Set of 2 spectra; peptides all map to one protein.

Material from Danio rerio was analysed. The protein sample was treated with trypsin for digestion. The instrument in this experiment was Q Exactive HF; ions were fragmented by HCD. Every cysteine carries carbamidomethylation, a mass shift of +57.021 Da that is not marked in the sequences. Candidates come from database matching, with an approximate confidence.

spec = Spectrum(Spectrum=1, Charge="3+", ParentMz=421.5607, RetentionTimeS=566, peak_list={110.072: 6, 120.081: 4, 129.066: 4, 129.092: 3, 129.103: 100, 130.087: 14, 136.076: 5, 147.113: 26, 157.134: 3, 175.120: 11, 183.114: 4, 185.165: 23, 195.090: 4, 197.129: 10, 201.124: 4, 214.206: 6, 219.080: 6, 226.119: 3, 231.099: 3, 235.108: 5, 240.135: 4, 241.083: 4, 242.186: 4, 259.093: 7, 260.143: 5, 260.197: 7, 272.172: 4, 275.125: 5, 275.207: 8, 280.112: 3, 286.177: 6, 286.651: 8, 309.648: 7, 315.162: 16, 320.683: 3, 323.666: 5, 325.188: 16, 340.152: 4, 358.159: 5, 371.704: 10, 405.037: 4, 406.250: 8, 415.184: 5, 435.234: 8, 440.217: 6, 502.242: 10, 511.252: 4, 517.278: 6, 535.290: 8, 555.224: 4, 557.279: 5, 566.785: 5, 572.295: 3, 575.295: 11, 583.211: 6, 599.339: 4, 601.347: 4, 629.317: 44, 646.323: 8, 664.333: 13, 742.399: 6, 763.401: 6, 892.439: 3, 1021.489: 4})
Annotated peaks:
147.113,y1 +K
275.207,y2 +K
406.250,y3 +M
535.290,y4 +E
664.333,y5 +E
763.401,y6 +V
892.439,y7 +E
1021.489,y8 +E
511.252,y8++
575.295,y9++ +K
242.186,b2 +LK
599.339,b5 +EEV
129.103,y1-H2O
130.087,y1-NH3
517.278,y4-H2O
646.323,y5-H2O
323.666,y5-H2O++
502.242,y8-H2O++
566.785,y9-NH3++
340.152,int(EEV-H2O)
358.159,int(EEV)
Possible identities:
* LKEEVEEMKK [high]

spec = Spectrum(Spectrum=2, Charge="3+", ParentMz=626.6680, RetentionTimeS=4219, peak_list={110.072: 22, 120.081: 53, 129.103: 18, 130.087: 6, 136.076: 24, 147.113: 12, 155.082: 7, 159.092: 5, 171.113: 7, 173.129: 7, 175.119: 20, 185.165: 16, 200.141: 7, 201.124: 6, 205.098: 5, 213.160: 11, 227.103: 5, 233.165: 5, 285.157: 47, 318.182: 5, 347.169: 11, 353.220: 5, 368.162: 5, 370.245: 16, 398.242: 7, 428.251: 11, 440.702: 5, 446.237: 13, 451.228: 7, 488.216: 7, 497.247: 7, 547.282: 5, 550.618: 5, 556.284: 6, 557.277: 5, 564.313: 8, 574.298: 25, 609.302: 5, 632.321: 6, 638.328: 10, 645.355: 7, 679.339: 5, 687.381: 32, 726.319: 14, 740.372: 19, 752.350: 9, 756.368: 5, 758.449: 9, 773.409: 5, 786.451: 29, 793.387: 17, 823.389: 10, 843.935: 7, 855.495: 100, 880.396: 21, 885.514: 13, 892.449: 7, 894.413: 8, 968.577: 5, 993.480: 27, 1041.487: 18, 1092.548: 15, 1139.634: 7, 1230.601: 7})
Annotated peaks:
175.119,y1 +R
347.169,y3 +GD
446.237,y4 +V
574.298,y5 +Q
687.381,y6 +L
786.451,y7 +V
885.514,y8 +V
726.319,b6
880.396,b8 +PG
440.702,b8++
993.480,b9 +L
497.247,b9++
1092.548,b10 +V
556.284,y5-H2O
843.935,b16-NH3++
488.216,int(PNFE)
110.072,immonium H
120.081,immonium F
Possible identities:
* THPNFEPGLVVLQVGDR [high]
Further peaks fit a co-eluting peptide: IGNLPLVEELR/2 at m/z 626.87, with b2 171.113, b3 285.157, b4 398.242, y5 645.355, y7 855.495, y8 968.577

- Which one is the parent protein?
  C-1-tetrahydrofolate synthase, cytoplasmic (mthfd1b, Q7ZVV5).

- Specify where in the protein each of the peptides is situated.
  LKEEVEEMKK (19-28), THPNFEPGLVVLQVGDR (29-45).

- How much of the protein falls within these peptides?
  They cover 27 of 934 residues (3%).